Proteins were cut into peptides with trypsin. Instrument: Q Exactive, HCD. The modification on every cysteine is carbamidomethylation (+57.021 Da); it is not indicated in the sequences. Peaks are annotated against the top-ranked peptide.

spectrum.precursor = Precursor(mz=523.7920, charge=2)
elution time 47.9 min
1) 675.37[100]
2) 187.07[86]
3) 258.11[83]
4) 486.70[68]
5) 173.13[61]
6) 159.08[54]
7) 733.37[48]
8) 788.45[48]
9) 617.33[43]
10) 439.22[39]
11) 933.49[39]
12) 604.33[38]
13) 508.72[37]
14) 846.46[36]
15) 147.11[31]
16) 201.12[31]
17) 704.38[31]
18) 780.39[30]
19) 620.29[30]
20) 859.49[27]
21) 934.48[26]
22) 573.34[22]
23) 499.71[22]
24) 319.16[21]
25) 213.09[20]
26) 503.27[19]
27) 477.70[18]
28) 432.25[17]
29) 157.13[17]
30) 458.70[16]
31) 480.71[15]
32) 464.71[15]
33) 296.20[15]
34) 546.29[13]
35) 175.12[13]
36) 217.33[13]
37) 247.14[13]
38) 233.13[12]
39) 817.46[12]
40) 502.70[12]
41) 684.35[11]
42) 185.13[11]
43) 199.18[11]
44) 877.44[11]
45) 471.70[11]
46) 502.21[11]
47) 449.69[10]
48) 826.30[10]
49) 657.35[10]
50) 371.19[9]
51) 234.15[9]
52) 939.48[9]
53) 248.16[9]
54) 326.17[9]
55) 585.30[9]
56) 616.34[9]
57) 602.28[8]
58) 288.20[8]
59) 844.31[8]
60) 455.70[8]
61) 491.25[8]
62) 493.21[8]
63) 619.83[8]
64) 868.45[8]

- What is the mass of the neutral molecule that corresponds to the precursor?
  1045.569 Da, where the mass equals 2 times (m/z − 1.00728).

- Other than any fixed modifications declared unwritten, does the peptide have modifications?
  Modifications to report: none.

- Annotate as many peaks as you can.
  147.11: y1 +K
234.15: y2 +S
491.25: y4 +QE
620.29: y5 +E
733.37: y6 +L
846.46: y7 +L
933.49: y8 +S
201.12: b2 +LS
602.28: y5-H2O
296.20: b3-H2O
173.13: a2

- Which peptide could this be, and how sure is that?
    LSLLEQESK: 99%
Probable second peptide in the scan: DAALATALGDK [z=2] - b2 187.07, b3 258.11, y3 319.16, b4 371.19, y4 432.25, y6 604.33, y7 675.37, y8 788.45, y9 859.49